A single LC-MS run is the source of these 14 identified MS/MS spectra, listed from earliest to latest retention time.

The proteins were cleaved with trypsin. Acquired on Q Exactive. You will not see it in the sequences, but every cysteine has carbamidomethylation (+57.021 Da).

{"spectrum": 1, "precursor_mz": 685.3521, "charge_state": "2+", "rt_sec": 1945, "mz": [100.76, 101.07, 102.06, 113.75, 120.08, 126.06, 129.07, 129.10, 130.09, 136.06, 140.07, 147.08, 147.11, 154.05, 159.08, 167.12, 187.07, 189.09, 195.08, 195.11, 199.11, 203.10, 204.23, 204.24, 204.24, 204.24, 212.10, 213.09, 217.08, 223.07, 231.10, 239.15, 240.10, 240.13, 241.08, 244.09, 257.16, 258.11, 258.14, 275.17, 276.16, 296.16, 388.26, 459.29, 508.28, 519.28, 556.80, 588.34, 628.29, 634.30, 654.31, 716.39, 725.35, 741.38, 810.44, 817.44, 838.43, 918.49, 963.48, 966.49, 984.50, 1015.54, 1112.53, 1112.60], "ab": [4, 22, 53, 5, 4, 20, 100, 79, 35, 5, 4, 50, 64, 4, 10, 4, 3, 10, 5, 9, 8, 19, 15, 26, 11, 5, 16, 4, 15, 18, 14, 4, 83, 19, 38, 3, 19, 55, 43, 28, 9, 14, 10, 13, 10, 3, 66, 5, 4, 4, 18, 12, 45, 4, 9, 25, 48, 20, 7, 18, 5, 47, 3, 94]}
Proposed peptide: EQPPTTQEAIQK - 0.99
Mods: none | Formula: C58H96N16O22 | Intensity explained: 63% | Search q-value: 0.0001 | Order not shown by the fragments: E1-Q2
Annotation: 147.11 = y1, 275.17 = y2, 388.26 = y3, 459.29 = y4, 588.34 = y5, 716.39 = y6, 817.44 = y7, 918.49 = y8, 1015.54 = y9, 508.28 = y9^2, 1112.60 = y10, 556.80 = y10^2, 258.11 = b2, 654.31 = b6, 129.10 = y1-18, 130.09 = y1-17, 257.16 = y2-18, 258.14 = y2-17, 240.10 = b2-18, 241.08 = b2-17, 102.06 = a1, 167.12 = int(PP-28), 195.11 = int(PP), 199.11 = int(PT), 203.10 = int(TT), 296.16 = int(PPT), 628.29 = int(PTTQEA), 101.07 = imm Q

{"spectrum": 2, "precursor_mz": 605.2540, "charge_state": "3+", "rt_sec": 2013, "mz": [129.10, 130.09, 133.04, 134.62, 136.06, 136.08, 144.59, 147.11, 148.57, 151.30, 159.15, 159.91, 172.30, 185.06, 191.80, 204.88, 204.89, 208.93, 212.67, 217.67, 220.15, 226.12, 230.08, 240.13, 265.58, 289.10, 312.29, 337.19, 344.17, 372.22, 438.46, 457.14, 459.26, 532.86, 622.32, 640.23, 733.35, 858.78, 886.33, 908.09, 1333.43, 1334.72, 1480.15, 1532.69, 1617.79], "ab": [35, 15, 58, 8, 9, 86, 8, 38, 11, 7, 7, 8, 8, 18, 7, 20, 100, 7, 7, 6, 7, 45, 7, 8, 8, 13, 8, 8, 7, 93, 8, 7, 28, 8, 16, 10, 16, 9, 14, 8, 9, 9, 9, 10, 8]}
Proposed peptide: DNGDHTYTCQYSPQK - 0.90
Mods: only the fixed ones | Formula: C75H108N22O29S | Intensity explained: 50% | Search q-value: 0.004 | Order not shown by the fragments: D1-N2, G3-T6, Y7-Q10, P13-Q14
Annotation: 147.11 = y1, 372.22 = y3, 459.26 = y4, 622.32 = y5, 230.08 = b2, 640.23 = b6, 129.10 = y1-18, 130.09 = y1-17, 733.35 = y6-17, 886.33 = b8-18, 133.04 = imm C(cam), 136.08 = imm Y

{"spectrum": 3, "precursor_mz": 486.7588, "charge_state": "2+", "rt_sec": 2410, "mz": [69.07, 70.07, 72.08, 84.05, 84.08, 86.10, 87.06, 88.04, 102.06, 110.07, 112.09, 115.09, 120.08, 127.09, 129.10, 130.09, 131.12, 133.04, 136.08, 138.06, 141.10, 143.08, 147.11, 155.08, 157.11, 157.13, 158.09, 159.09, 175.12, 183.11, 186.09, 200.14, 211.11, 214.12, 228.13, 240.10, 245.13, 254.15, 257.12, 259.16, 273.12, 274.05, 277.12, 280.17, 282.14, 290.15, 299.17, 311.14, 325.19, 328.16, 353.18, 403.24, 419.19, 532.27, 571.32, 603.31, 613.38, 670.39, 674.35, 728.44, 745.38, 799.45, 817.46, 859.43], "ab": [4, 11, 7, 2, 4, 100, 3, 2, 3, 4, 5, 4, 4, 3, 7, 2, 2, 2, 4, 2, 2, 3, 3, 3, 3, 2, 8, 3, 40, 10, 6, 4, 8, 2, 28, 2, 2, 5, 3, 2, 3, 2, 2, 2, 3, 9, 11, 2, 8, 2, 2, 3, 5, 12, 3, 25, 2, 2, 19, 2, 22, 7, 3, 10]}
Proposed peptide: INAAAIEDR - 0.99
Mods: none | Formula: C40H69N13O15 | Intensity explained: 73% | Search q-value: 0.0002 | Order not shown by the fragments: none
Annotation: 175.12 = y1, 290.15 = y2, 419.19 = y3, 532.27 = y4, 603.31 = y5, 674.35 = y6, 745.38 = y7, 859.43 = y8, 228.13 = b2, 299.17 = b3, 157.11 = y1-18, 158.09 = y1-17, 273.12 = y2-17, 211.11 = b2-17, 282.14 = b3-17, 353.18 = b4-17, 200.14 = a2, 115.09 = int(AA-28), 143.08 = int(AA), 186.09 = int(NA), 214.12 = int(AAA), 257.12 = int(NAA), 328.16 = int(NAAA), 84.05 = imm E-18, 86.10 = imm L/I, 87.06 = imm N, 88.04 = imm D, 102.06 = imm E, 112.09 = imm R-17

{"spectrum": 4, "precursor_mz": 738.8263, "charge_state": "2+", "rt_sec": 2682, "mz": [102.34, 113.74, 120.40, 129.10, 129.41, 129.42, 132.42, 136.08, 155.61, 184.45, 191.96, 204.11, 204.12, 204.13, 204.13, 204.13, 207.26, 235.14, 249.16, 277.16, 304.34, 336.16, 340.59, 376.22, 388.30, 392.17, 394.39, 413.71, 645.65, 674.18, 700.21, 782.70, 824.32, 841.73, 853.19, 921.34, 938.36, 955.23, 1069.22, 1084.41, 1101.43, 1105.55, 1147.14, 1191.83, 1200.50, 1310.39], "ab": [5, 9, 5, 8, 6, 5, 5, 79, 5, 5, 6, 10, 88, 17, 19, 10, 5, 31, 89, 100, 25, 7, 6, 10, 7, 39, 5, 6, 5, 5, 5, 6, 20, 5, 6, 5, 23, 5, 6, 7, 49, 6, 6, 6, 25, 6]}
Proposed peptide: LYVYNSETDGCR - 0.90
Mods: only the fixed ones | Formula: C62H93N17O23S | Intensity explained: 55% | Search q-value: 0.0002 | Order not shown by the fragments: L1-Y2, S6-D9, G10-R12
Annotation: 392.17 = y3, 824.32 = y7, 938.36 = y8, 1101.43 = y9, 1200.50 = y10, 277.16 = b2, 376.22 = b3, 921.34 = y8-17, 1084.41 = y9-17, 249.16 = a2, 136.08 = imm Y

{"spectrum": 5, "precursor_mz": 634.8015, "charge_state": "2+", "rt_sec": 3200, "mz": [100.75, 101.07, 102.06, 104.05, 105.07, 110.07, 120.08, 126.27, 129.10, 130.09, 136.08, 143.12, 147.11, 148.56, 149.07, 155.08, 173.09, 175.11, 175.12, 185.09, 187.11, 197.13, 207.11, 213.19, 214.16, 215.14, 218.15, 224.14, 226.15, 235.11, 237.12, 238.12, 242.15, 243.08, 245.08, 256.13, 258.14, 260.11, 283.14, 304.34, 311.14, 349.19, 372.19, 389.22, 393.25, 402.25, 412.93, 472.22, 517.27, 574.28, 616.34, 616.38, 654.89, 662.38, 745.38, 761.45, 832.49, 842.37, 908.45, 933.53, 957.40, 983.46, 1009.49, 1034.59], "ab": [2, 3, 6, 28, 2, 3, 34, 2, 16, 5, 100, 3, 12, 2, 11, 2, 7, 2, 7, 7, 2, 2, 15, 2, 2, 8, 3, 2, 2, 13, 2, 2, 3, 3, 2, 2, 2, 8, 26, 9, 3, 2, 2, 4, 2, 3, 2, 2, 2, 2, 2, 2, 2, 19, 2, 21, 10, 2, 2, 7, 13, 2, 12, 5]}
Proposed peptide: MQTYEVDLNR - 0.99
Mods: none | Formula: C53H85N15O19S | Intensity explained: 37% | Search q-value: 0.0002 | Order not shown by the fragments: M1-Q2, L8-N9
Annotation: 175.12 = y1, 402.25 = y3, 517.27 = y4, 616.34 = y5, 745.38 = y6, 908.45 = y7, 1009.49 = y8, 260.11 = b2, 243.08 = b2-17, 101.07 = imm Q, 102.06 = imm E, 104.05 = imm M, 136.08 = imm Y
Probably co-isolated: YATTAVSSSIIR, 2+, precursor 634.85. Ions: 235.11 = b2, 662.38 = y6, 761.45 = y7, 832.49 = y8, 933.53 = y9, 1034.59 = y10

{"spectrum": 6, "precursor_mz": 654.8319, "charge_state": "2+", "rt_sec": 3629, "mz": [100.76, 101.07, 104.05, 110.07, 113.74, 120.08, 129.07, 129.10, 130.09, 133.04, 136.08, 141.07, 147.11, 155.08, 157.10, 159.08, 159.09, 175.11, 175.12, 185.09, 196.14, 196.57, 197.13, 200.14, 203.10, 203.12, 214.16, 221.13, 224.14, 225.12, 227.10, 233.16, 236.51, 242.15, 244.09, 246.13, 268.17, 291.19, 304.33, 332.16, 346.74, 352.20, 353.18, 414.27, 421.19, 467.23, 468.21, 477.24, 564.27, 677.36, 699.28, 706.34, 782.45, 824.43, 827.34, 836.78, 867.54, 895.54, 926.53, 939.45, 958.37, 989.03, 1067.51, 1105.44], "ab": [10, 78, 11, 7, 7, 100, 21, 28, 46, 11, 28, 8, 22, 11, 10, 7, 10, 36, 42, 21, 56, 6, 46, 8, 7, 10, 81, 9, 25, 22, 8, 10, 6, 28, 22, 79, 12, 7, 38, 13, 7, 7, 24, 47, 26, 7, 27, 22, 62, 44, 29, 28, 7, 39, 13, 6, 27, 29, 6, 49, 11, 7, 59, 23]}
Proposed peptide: QIQDFLSGSASR - 0.99
Mods: none | Formula: C55H89N17O20 | Intensity explained: 47% | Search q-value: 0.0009 | Order not shown by the fragments: Q1-I2, G8-S11
Annotation: 175.12 = y1, 477.24 = y5, 564.27 = y6, 677.36 = y7, 824.43 = y8, 939.45 = y9, 1067.51 = y10, 242.15 = b2, 224.14 = b2-18, 225.12 = b2-17, 352.20 = b3-18, 353.18 = b3-17, 467.23 = b4-18, 468.21 = b4-17, 101.07 = a1, 214.16 = a2, 141.07 = int(SA-18), 159.08 = int(SA), 244.09 = int(QD), 120.08 = imm F
Probably co-isolated: TTFMQYDMDR, 2+, precursor 654.27. Ions: 203.10 = b2, 421.19 = y3, 699.28 = y5, 827.34 = y6, 958.37 = y7, 1105.44 = y8

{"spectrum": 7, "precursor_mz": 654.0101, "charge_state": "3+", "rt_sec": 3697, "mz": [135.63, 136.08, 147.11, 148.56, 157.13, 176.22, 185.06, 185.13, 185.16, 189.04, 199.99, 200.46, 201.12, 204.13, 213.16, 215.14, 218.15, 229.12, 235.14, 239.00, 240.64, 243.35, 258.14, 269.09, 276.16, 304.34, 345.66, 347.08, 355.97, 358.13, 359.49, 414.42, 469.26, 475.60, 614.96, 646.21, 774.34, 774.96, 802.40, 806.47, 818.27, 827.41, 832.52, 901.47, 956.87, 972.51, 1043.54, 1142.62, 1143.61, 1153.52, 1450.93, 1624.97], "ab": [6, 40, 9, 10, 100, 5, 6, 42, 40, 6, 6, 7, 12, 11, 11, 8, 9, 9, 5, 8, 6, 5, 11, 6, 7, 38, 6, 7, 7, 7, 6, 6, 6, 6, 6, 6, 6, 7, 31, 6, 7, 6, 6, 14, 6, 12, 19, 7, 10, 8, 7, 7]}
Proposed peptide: ALDNQLYVAAVSPARDEK - 0.90
Mods: none | Formula: C85H138N24O29 | Intensity explained: 49% | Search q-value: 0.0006 | Order not shown by the fragments: A1-L2, D3-Y7, S12-D16
Annotation: 147.11 = y1, 276.16 = y2, 802.40 = y7, 901.47 = y8, 972.51 = y9, 1043.54 = y10, 1142.62 = y11, 185.13 = b2, 258.14 = y2-18, 157.13 = a2, 201.12 = int(LD-28), 229.12 = int(LD), 358.13 = int(DNQ), 136.08 = imm Y

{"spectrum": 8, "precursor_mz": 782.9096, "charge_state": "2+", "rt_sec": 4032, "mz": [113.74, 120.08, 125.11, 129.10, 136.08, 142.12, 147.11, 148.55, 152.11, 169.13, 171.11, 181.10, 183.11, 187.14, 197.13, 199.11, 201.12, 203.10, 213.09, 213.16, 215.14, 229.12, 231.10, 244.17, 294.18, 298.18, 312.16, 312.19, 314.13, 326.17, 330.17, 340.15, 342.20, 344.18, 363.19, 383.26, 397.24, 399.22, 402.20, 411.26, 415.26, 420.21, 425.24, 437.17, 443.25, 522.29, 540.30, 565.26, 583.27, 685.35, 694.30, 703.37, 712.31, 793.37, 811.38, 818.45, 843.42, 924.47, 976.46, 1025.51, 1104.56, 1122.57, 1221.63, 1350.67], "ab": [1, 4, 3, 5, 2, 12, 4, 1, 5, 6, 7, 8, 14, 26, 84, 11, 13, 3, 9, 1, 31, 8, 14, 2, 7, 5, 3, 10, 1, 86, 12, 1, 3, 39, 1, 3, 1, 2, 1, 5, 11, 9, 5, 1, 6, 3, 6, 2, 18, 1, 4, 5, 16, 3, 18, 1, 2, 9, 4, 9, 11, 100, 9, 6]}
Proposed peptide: LTEVPTIVEYGTDK - 0.99
Mods: none | Formula: C70H113N15O25 | Intensity explained: 91% | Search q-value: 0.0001 | Order not shown by the fragments: L1-T2, T12-D13
Annotation: 147.11 = y1, 363.19 = y3, 420.21 = y4, 583.27 = y5, 712.31 = y6, 811.38 = y7, 924.47 = y8, 1025.51 = y9, 1122.57 = y10, 1221.63 = y11, 1350.67 = y12, 215.14 = b2, 344.18 = b3, 443.25 = b4, 540.30 = b5, 129.10 = y1-18, 402.20 = y4-18, 565.26 = y5-18, 694.30 = y6-18, 793.37 = y7-18, 1104.56 = y10-18, 197.13 = b2-18, 326.17 = b3-18, 425.24 = b4-18, 522.29 = b5-18, 187.14 = a2, 415.26 = a4, 171.11 = int(PT-28), 181.10 = int(PT-18), 199.11 = int(PT), 201.12 = int(EV-28), 203.10 = int(TE-28), 213.09 = int(TE-18), 213.16 = int(IV), 229.12 = int(EV), 231.10 = int(TE), 294.18 = int(PTI-18), 298.18 = int(VPT), 312.16 = int(TEV-18), 312.19 = int(PTI), 330.17 = int(TEV), 342.20 = int(IVE), 411.26 = int(VPTI), 437.17 = int(YGTD), 703.37 = int(PTIVEY), 136.08 = imm Y

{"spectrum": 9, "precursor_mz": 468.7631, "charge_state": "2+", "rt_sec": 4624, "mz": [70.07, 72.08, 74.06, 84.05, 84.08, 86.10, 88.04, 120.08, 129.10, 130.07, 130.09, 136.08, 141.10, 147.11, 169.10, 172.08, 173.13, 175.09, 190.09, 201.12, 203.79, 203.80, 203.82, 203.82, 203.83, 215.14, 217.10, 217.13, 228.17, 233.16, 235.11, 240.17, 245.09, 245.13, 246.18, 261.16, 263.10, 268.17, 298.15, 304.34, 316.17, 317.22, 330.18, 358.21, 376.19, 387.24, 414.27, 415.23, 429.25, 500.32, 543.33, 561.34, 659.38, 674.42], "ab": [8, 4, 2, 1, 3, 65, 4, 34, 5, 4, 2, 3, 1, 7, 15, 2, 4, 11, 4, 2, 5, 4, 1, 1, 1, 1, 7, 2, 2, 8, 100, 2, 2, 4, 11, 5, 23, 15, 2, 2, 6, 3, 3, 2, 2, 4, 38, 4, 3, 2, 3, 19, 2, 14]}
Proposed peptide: DFIFPAVK - 0.99
Mods: none | Formula: C47H69N9O11 | Intensity explained: 84% | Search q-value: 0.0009 | Order not shown by the fragments: D1-F2
Annotation: 147.11 = y1, 246.18 = y2, 317.22 = y3, 414.27 = y4, 561.34 = y5, 674.42 = y6, 263.10 = b2, 376.19 = b3, 129.10 = y1-18, 130.09 = y1-17, 228.17 = y2-18, 245.09 = b2-18, 88.04 = a1, 235.11 = a2, 141.10 = int(PA-28), 169.10 = int(PA), 217.13 = int(FP-28), 233.16 = int(FI-28), 245.13 = int(FP), 261.16 = int(FI), 268.17 = int(PAV), 316.17 = int(FPA), 358.21 = int(IFP), 415.23 = int(FPAV), 429.25 = int(IFPA), 70.07 = imm P, 72.08 = imm V, 84.08 = imm K-17, 86.10 = imm L/I, 120.08 = imm F

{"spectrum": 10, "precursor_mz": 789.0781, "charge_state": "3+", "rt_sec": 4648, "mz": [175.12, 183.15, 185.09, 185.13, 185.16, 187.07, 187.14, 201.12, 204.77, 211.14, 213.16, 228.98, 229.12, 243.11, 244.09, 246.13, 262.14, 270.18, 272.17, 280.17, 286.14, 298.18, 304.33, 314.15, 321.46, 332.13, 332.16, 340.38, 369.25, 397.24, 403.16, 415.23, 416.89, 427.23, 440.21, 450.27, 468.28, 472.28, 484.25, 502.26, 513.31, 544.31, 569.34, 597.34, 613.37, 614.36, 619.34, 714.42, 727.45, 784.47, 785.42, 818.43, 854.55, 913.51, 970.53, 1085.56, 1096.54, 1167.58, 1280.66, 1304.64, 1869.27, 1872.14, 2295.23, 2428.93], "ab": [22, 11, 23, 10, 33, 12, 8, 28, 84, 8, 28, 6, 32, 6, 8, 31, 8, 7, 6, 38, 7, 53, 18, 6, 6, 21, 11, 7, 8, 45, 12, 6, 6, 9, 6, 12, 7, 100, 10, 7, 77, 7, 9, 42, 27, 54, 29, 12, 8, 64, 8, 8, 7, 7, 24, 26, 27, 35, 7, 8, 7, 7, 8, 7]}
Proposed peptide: VLIEHGANFDALDGEGLTPLQR - 0.99
Mods: none | Formula: C104H165N29O34 | Intensity explained: 37% | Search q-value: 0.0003 | Order not shown by the fragments: V1-L2, I3-D10, P19-Q21
Annotation: 175.12 = y1, 513.31 = y4, 614.36 = y5, 727.45 = y6, 784.47 = y7, 913.51 = y8, 970.53 = y9, 1085.56 = y10, 213.16 = b2, 1096.54 = b10, 1167.58 = b11, 1280.66 = b12, 597.34 = y5-17, 185.16 = a2, 243.11 = int(GAN), 244.09 = int(GEG), 286.14 = int(LDG)

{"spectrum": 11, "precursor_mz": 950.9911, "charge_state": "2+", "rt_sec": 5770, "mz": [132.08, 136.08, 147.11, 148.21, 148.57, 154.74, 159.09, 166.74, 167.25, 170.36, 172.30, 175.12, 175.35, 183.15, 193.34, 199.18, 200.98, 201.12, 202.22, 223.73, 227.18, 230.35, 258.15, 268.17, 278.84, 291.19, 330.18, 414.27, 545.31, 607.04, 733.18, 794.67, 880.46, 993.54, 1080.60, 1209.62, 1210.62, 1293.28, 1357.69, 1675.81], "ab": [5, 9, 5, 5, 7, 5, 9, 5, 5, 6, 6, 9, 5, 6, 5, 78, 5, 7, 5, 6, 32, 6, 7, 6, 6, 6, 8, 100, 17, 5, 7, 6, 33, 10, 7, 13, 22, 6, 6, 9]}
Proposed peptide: LISSGSFSEISTFMPGLK - 0.90
Mods: none | Formula: C86H137N19O27S | Intensity explained: 57% | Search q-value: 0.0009 | Order not shown by the fragments: S3-E9, S11-F13, P15-L17
Annotation: 147.11 = y1, 414.27 = y4, 545.31 = y5, 880.46 = y8, 993.54 = y9, 227.18 = b2, 199.18 = a2, 201.12 = int(IS), 268.17 = int(PGL)

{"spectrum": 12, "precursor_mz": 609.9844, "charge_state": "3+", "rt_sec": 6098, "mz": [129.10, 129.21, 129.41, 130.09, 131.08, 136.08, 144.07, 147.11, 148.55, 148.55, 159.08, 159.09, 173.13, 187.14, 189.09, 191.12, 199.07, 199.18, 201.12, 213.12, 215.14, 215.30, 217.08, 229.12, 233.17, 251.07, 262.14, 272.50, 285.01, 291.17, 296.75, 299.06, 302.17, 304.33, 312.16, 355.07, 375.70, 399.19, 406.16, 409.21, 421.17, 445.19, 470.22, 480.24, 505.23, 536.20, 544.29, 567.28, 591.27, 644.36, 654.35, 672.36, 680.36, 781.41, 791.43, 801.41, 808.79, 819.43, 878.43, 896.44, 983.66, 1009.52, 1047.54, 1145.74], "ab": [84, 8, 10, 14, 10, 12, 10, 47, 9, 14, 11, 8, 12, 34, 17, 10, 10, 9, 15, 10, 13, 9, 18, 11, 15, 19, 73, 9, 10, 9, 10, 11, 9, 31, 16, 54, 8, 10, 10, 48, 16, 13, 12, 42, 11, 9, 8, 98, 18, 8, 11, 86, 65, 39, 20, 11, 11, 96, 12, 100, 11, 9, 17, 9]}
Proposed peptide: KVSVEEFIDTLSAFDK - 0.99
Mods: none | Formula: C83H130N18O28 | Intensity explained: 74% | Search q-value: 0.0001 | Order not shown by the fragments: K1-E6
Annotation: 147.11 = y1, 262.14 = y2, 409.21 = y3, 480.24 = y4, 567.28 = y5, 680.36 = y6, 781.41 = y7, 896.44 = y8, 1009.52 = y9, 672.36 = b6, 819.43 = b7, 1047.54 = b9, 129.10 = y1-18, 130.09 = y1-17, 878.43 = y8-18, 654.35 = b6-18, 801.41 = b7-18, 644.36 = a6, 791.43 = a7, 131.08 = int(SA-28), 159.08 = int(SA), 173.13 = int(LS-28), 187.14 = int(TL-28), 189.09 = int(DT-28), 199.07 = int(DT-18), 201.12 = int(LS), 215.14 = int(TL), 217.08 = int(DT), 229.12 = int(VE), 302.17 = int(TLS), 406.16 = int(EEF), 421.17 = int(SAFD), 445.19 = int(SVEE), 505.23 = int(VEEF)

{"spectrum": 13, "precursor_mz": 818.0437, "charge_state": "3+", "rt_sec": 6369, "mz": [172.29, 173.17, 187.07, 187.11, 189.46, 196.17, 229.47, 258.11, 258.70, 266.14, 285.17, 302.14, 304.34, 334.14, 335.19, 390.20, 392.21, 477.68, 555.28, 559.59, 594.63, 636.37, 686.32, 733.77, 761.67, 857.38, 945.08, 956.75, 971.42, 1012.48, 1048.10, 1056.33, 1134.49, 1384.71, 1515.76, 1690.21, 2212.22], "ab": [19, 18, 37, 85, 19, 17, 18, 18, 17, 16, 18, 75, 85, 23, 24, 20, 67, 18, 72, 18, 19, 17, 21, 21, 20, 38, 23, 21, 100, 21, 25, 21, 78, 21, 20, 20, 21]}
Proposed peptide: SVDAGEFIEWAIYNGNMYGTSK - 0.90
Mods: none | Formula: C110H158N26O36S | Intensity explained: 49% | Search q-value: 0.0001 | Order not shown by the fragments: S1-V2, A4-Y13, G15-N16, T20-K22
Annotation: 335.19 = y3, 392.21 = y4, 555.28 = y5, 686.32 = y6, 857.38 = y8, 971.42 = y9, 187.11 = b2, 302.14 = b3, 187.07 = int(DA), 258.11 = int(AGE), 334.14 = int(GEF), 390.20 = int(EFI)

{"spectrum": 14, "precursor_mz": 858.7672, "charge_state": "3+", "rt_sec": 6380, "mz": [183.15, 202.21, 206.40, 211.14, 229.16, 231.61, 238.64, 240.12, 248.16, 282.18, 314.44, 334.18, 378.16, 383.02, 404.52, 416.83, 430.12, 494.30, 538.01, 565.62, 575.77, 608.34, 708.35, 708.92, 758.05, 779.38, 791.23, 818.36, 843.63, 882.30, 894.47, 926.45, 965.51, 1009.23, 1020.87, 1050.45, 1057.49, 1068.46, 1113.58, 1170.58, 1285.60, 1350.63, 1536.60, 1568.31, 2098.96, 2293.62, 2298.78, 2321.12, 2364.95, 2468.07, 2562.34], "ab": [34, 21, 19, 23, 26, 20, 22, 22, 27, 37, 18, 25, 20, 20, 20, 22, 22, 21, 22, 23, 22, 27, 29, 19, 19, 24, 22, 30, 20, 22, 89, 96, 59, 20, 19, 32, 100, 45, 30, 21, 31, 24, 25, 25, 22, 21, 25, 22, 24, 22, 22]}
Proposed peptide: REMWNTYSPIALFASAQNFVTK - 0.90
Mods: none | Formula: C118H176N30O33S | Intensity explained: 25% | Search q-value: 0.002 | Order not shown by the fragments: R1-T6, Y7-S8, P9-F13, S15-Q17, F19-V20, T21-K22
Annotation: 248.16 = y2, 494.30 = y4, 608.34 = y5, 894.47 = y8, 965.51 = y9, 818.36 = b6, 1068.46 = b8, 1050.45 = b8-18, 282.18 = int(PIA)